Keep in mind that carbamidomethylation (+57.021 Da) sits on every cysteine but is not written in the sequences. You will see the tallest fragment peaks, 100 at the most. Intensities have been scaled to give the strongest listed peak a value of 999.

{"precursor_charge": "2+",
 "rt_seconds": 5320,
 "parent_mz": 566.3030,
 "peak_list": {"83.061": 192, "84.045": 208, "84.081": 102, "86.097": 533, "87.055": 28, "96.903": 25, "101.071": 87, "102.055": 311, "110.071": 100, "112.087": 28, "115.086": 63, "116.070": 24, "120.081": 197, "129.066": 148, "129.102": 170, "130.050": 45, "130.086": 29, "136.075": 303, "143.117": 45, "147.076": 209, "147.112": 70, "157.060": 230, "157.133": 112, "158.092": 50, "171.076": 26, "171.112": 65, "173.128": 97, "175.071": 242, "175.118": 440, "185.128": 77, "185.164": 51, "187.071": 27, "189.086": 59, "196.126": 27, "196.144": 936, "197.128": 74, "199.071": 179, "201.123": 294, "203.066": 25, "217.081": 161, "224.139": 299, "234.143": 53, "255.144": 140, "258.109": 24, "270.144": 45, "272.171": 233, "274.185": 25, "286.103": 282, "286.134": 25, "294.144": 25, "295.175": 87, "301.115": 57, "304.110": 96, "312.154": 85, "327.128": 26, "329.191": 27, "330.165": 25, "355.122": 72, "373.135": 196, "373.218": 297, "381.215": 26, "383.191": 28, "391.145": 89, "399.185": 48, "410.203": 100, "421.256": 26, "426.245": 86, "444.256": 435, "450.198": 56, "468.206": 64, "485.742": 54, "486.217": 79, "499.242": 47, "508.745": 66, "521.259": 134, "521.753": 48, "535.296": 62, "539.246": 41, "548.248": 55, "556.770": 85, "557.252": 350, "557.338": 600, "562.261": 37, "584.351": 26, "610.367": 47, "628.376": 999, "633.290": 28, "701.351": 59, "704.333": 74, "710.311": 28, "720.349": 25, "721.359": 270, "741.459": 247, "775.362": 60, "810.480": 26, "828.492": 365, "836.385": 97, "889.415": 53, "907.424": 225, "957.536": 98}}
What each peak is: 175.12 is y1 +R, 272.17 is y2 +P, 373.22 is y3 +T, 444.26 is y4 +A, 557.34 is y5 +L, 628.38 is y6 +A, 741.46 is y7 +L, 828.49 is y8 +S, 957.54 is y9 +E, 175.07 is b2 +SS, 304.11 is b3 +E, 391.15 is b4 +S, 158.09 is y1-NH3, 255.14 is y2-NH3, 426.25 is y4-H2O, 610.37 is y6-H2O, 810.48 is y8-H2O, 157.06 is b2-H2O, 286.10 is b3-H2O, 373.14 is b4-H2O, 486.22 is b5-H2O, 557.25 is b6-H2O, 147.08 is a2, 157.13 is int(LA-CO), 173.13 is int(SL-CO), 185.13 is int(LA), 189.09 is int(SE-CO), 199.07 is int(SE-H2O), 201.12 is int(SL), 217.08 is int(SE), 270.14 is int(ATP), 312.15 is int(ESL-H2O), 330.17 is int(ESL), 84.05 is immonium E-H2O, 86.10 is immonium L/I, 102.06 is immonium E, 112.09 is immonium R-NH3
Candidate: SSESLALATPR (confidence 0.99)
Mods: none | Calculated monoisotopic mass: 1130.5932 Da | Cleavages seen: 9 of 10 | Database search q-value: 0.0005 | Observed mass: 1130.591 Da | Specificity: one end was not made by the enzyme

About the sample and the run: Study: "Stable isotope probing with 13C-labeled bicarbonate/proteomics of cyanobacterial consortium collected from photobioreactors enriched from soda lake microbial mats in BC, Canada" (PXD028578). The biological source of the sample is Phormidium sp. OSCR. The sample: material: cell pellet; treatment: 13C-bicarbonate (2% 13C); setting: stirred photobioreactor, 16:8 h light:dark. Protease: trypsin. Peptides were fragmented with HCD and the spectra were recorded on Q Exactive.